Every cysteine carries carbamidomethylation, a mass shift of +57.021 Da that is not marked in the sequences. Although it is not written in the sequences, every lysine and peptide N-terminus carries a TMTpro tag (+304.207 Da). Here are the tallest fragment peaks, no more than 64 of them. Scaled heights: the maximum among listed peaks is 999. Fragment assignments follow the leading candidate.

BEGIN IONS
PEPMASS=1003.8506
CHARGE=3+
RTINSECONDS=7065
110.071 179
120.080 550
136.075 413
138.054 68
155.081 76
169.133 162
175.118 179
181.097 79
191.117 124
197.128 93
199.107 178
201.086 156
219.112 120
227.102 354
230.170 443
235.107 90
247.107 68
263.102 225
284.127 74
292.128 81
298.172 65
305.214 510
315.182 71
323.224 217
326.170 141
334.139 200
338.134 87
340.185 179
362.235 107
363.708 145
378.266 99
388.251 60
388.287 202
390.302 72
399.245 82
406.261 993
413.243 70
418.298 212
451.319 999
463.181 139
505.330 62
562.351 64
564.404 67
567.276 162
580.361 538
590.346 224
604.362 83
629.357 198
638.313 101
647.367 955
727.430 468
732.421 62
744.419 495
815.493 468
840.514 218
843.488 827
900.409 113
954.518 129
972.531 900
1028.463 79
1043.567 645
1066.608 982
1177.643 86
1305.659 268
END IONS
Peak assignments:
y1+ +K	451.319
y2+ +E	580.361
y3+ +F	727.430
y4+ +L	840.514
y6+ +PE	1066.608
b1+ +T	406.261
b3+ +PS	590.346
b4+ +G	647.367
b5+ +P	744.419
b6+ +V	843.488
b7+ +E	972.531
b8+ +A	1043.567
b10+ +FD	1305.659
y7-NH3+	1177.643
b4-H2O+	629.357
b7-H2O+	954.518
a1+	378.266
a3+	562.351
a6+	815.493
int GP	155.081
int PV-CO	169.133
int AF-CO	191.117
int PV	197.128
int PE-CO	199.107
int EA	201.086
int AF	219.112
int PE	227.102
int FD-CO	235.107
int FD	263.102
int YQ	292.128
int PVE	326.170
int AFD	334.139
int PEL	340.185
int EAFD	463.181
int PSGPVE	567.276
immonium F	120.080
immonium Y	136.075
whole tag	305.214
First choice: TPSGPVEAFDFAEYQPELFEK (0.99)
PTMs: only the fixed ones | Formula: C128[13C]14H207N25[15N]4O42 | Calculated mass: 3008.5305 Da | Matched intensity: 82% | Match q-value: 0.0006 | Protein: Collagen alpha-3(VI) chain (Col6a3, E9PWQ3) | Residues: 1890-1910 | Species: Mus musculus | Observed mass: 3008.530 Da | Cleavage: one end was not made by the enzyme | Residues the ladder does not order: P2-S3, F9-D10, F11-Q15, P16-E17

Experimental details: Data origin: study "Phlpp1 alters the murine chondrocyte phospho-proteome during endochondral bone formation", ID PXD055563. The analysed material came from Mus musculus. Experimental condition: material: chondrocytes; extract: total protein (unenriched); fraction: 11. The digestion used trypsin. These spectra were measured on Orbitrap Fusion Lumos.